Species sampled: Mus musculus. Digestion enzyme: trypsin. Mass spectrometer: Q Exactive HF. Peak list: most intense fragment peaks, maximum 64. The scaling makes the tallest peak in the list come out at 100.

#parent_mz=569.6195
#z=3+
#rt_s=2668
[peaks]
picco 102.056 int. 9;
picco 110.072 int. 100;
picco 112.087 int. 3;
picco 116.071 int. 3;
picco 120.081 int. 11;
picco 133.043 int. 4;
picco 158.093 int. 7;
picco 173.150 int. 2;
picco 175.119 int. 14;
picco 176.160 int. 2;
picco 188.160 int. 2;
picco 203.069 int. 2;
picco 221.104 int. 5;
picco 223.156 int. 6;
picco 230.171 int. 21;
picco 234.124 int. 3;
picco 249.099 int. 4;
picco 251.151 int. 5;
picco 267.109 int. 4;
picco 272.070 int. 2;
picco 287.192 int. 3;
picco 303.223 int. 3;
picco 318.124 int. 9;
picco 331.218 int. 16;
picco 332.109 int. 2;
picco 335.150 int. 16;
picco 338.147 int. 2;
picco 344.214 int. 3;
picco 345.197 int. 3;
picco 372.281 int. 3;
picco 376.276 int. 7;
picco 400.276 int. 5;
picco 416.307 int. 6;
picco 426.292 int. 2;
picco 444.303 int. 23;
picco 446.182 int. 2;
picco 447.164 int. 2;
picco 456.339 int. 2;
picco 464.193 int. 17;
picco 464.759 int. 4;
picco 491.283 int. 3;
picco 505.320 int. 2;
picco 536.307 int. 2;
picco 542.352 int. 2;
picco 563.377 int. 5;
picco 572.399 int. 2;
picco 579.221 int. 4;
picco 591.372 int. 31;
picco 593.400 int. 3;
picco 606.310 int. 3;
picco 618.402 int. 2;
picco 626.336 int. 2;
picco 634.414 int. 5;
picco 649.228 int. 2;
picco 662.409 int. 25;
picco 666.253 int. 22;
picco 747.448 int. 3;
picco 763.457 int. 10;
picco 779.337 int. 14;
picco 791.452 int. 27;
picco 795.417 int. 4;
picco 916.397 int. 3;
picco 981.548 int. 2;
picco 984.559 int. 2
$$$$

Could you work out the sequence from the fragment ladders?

A precursor at m/z 569.6195 with charge 3+ means a neutral mass of 1705.837 Da.

Series: y; read from: C-terminus; start: water plus a proton (19.018):
y1 175.119: +156.101 = R
y2 335.150: +160.031 = C(+57.02)
y3 464.193: +129.043 = E
y4 579.221: +115.028 = D
y5 666.253: +87.032 = S
y6 779.337: +113.084 = L/I
y7 916.397: +137.060 = H
Remainder from the last y ion to MH+: 790.45 = a gap, not read here

From the N-terminus, the b series, with one proton (1.007) as its origin:
b1 331.218: +330.211 = T with the terminal +229.16
b2 444.303: +113.085 = L/I
b3 591.372: +147.069 = F
b4 662.409: +71.037 = A
b5 791.452: +129.043 = E

The matched peptide is [+229.1629]-TIFAEHLSDEC[+57.0215]R, calculated mass 1705.830 Da. Telling L from I takes more than these masses.

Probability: 0.99
Peak identities:
* 102.056 = imm(E)
* 110.072 = imm(H)
* 112.087 = imm(R-17)
* 120.081 = imm(F)
* 133.043 = imm(C(cam))
* 158.093 = y1-17
* 175.119 = y1
* 203.069 = internal SD
* 223.156 = internal HL-28
* 230.171 = whole tag
* 249.099 = internal EH-18
* 251.151 = internal HL
* 267.109 = internal EH
* 303.223 = a1
* 318.124 = y2-17
* 331.218 = b1
* 332.109 = internal SDE
* 335.150 = y2
* 338.147 = internal AEH
* 416.307 = a2
* 426.292 = b2-18
* 444.303 = b2
* 446.182 = y3-18
* 447.164 = y3-17
* 464.193 = y3
* 464.759 = b6^2+
* 563.377 = a3
* 579.221 = y4
* 591.372 = b3
* 634.414 = a4
* 649.228 = y5-17
* 662.409 = b4
* 666.253 = y5
* 763.457 = a5
* 779.337 = y6
* 791.452 = b5
* 916.397 = y7